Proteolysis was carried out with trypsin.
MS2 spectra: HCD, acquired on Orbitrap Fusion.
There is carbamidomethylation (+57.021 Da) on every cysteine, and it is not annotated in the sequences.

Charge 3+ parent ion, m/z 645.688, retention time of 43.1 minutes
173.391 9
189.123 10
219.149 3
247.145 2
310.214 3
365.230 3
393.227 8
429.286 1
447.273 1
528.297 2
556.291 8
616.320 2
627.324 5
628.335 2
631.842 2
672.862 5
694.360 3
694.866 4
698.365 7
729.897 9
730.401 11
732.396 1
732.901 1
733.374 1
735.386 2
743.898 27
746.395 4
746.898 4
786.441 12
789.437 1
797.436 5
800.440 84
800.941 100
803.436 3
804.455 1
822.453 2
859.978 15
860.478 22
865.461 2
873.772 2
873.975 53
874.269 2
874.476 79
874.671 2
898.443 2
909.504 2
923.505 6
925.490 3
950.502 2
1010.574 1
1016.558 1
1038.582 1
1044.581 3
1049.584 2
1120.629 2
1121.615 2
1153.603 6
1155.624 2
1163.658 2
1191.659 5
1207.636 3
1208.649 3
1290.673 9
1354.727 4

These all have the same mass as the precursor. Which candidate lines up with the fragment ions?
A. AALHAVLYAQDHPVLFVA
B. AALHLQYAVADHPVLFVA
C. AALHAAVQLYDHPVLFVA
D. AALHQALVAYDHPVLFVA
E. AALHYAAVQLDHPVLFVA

AALHYAAVQLDHPVLFVA, listed as E. Number of matched b and y ions: 10 for A, 11 for B, 10 for C, 10 for D and 16 for E.

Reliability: 0.99
Labelled peaks:
800.941 b15++ M+1
800.440 b15++
874.476 b16++ M+1
873.975 b16++
743.898 b14++
189.123 y2
1290.673 b12
393.227 b4
556.291 b5
698.365 b7
1153.603 b11
923.505 b17++
797.436 b8
627.324 b6
694.866 b13++ M+1
925.490 b9
310.214 int. PVL
694.360 b13++
365.230 a4
219.149 int. FV-CO
865.461 b16-NH3++
1120.629 y10-H2O
528.297 a5
247.145 int. FV
1121.615 y10-NH3
735.386 b14-NH3++
447.273 int. HPVL
1038.582 b10
1010.574 y9